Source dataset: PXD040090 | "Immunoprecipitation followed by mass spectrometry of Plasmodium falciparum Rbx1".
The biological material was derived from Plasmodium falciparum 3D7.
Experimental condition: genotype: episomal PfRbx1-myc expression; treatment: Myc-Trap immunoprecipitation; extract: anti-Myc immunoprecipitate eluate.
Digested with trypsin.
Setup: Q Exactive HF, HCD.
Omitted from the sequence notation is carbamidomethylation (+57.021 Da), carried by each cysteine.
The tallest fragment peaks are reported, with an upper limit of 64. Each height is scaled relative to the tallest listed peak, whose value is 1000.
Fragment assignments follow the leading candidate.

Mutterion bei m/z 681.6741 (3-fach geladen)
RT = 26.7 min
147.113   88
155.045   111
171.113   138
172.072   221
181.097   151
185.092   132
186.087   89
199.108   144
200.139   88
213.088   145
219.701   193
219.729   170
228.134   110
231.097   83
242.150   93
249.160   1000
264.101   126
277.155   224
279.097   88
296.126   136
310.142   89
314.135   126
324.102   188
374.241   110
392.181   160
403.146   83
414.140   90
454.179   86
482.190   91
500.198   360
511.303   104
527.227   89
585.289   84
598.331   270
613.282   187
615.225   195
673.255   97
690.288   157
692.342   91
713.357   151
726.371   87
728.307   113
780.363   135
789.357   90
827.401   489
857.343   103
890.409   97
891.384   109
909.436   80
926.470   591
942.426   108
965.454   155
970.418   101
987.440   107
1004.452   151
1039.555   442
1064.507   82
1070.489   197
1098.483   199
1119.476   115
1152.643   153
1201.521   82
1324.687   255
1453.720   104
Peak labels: {"147.113": "y1 +K", "374.241": "y3 +NL", "511.303": "y4 +H", "598.331": "y5 +S", "713.357": "y6 +D", "827.401": "y7 +N", "926.470": "y8 +V", "1039.555": "y9 +I", "1152.643": "y10 +I", "1324.687": "y12 +GD", "1453.720": "y13 +E", "965.454": "y17^2", "277.155": "b2 +LY", "392.181": "b3 +D", "891.384": "b8", "1004.452": "b9 +I", "909.436": "y8-NH3", "249.160": "a2", "171.113": "int(PT-CO)", "181.097": "int(PT-H2O)", "185.092": "int(DP-CO)", "199.108": "int(PT)", "200.139": "int(NL-CO)", "213.088": "int(DP)", "228.134": "int(NL)", "231.097": "int(TE)", "279.097": "int(YD)", "296.126": "int(DPT-H2O)", "314.135": "int(DPT)", "403.146": "int(TEGD)", "500.198": "int(PTEGD)", "613.282": "int(PTEGDI)"}
Matches:
- LYDPTEGDIIVNDSHNLK - 99%
Chemical formula: C89H139N23O32
Cleavages seen: 14 of 17
Source protein: Multidrug resistance protein 1 (PF3D7_0523000, Q7K6A5)
Location: 429-446
Organism: Plasmodium falciparum